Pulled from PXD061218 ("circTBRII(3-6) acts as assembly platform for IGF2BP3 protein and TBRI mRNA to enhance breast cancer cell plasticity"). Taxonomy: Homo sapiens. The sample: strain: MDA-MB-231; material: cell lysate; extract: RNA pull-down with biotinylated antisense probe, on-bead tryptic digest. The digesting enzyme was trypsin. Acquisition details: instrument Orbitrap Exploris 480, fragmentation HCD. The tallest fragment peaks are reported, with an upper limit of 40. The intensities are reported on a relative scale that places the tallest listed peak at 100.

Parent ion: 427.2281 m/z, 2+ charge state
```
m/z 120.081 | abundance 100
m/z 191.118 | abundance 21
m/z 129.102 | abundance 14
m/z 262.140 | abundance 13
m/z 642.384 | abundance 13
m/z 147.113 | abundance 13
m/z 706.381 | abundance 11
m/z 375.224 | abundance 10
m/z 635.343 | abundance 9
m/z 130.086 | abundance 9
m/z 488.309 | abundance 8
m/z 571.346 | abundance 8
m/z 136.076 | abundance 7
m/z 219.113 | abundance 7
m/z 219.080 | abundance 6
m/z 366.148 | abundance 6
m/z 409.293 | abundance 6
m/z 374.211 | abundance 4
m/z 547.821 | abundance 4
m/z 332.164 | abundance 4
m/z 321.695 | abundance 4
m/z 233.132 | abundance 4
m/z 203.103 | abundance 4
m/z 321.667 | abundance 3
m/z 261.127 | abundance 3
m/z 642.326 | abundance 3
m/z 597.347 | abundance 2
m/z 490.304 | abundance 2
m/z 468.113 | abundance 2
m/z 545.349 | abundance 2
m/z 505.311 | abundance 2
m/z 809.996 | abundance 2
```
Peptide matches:
- FAM[Oxidation]IIDK (confident)
Modified residues: oxidation on M3; Calculated mass: 852.4415 Da; Precursor error: +0.1 ppm; Bonds covered: 6 of 6; Neutral mass: 852.442 Da; Peptide ends: one end was not made by the enzyme; Order taken from the database: none
Assigned peaks:
F immonium 120.081
y1-H2O 129.102
y1-NH3 130.086
y1 147.113
a2 191.118
int AM[Oxidation] 219.080
b2 219.113
int M[Oxidation]I-CO 233.132
int M[Oxidation]I 261.127
y2 262.140
int AM[Oxidation]I 332.164
b3 366.148
int M[Oxidation]II 374.211
y3 375.224
y4 488.309
y5-CH4SO 571.346
y5 635.343
y6-CH4SO 642.384
y6 706.381